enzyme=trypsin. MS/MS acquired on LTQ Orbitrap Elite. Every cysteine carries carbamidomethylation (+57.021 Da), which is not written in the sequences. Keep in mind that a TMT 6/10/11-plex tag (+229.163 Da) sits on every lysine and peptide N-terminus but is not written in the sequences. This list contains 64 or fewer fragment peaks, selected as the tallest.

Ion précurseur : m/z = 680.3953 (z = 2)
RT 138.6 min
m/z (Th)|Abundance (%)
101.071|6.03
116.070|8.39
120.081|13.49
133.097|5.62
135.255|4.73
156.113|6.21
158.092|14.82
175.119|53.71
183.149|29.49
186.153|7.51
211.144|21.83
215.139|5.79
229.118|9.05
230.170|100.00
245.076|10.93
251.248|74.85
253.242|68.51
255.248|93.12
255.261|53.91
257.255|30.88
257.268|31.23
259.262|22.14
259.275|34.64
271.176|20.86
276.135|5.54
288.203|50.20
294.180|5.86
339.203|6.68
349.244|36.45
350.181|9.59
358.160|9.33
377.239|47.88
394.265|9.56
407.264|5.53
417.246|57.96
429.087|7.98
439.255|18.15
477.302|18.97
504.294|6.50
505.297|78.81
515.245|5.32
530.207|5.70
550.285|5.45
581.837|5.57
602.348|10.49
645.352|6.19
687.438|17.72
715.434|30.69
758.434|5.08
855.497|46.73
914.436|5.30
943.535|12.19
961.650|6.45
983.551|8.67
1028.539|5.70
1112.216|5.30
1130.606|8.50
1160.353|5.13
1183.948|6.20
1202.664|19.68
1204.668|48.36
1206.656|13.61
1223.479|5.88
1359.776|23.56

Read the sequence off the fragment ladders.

A precursor at m/z 680.3953 with charge 2+ means a neutral mass of 1358.776 Da.

y series, read from the C-terminus, starting from water plus a proton (19.018):
y1 175.119: +156.101 = R
y2 288.203: +113.084 = L/I
y3 417.246: +129.043 = E
y5 645.352: +228.106 = a gap that could be D + L/I, or E + V, or M + P
y6 758.434: +113.082 = L/I
y7 855.497: +97.063 = P
y8 983.551: +128.054 = Q
Remainder from the last y ion to MH+: 376.23 = F with the terminal +229.16

b ladder as read from the N-terminus, with a proton (1.007) as the base:
b1 377.239: +376.232 = F with the terminal +229.16
b2 505.297: +128.058 = Q
b3 602.348: +97.051 = P
b4 715.434: +113.086 = L/I

Together the steps give FQPL(228.106 Da)ELR, with each open stretch written as its mass. Read L as L or I.

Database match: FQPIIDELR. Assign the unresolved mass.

ID accounts for the 228.106 gap (calc. 228.111).
Total: 1358.776 Da calculated, 1358.776 Da from the precursor.

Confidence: 0.99
Fragment ions: 101.071 (imm Q) | 120.081 (imm F) | 158.092 (y1-NH3) | 175.119 (y1) | 230.170 (cleaved tag) | 271.176 (y2-NH3) | 288.203 (y2) | 339.203 (internal QPI) | 349.244 (a1) | 358.160 (internal IDE) | 377.239 (b1) | 417.246 (y3) | 439.255 (internal PIID) | 477.302 (a2) | 505.297 (b2) | 515.245 (y4-NH3) | 602.348 (b3) | 645.352 (y5) | 687.438 (a4) | 715.434 (b4) | 758.434 (y6) | 855.497 (y7) | 983.551 (y8) | 1359.776 (precursor)